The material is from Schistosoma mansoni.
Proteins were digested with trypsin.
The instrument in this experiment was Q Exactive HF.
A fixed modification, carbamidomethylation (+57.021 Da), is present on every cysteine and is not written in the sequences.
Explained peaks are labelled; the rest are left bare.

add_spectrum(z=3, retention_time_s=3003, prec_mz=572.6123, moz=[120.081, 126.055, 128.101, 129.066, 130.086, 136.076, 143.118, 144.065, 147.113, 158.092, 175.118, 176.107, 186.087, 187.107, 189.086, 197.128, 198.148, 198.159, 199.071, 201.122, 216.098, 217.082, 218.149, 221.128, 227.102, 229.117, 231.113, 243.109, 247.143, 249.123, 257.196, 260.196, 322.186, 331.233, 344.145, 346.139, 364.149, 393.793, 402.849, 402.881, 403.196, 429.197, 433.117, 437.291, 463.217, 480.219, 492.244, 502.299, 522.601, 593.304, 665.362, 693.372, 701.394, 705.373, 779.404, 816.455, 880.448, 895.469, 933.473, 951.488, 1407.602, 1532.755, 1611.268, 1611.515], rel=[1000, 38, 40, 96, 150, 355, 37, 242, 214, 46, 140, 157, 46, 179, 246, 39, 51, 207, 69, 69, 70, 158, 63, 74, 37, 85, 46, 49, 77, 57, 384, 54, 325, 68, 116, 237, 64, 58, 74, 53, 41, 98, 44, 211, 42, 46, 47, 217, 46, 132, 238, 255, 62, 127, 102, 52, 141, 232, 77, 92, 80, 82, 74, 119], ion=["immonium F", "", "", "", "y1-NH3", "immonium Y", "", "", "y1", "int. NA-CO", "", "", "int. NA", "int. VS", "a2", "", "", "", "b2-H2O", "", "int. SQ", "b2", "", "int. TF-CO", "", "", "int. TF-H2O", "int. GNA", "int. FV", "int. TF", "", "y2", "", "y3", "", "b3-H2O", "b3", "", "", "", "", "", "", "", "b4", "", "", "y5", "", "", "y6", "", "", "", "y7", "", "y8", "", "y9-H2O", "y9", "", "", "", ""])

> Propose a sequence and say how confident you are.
{"DTFVSSQATNYGNALK": "secure"}

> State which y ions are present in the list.
y1, y2, y3, y5, y6, y7, y8 and y9.

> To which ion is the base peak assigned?
The signal at m/z 120.081 is annotated immonium F: the immonium ion of phenylalanine.

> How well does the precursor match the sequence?
The expected m/z is 572.6127, making the error -0.7 ppm.

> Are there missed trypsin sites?
None.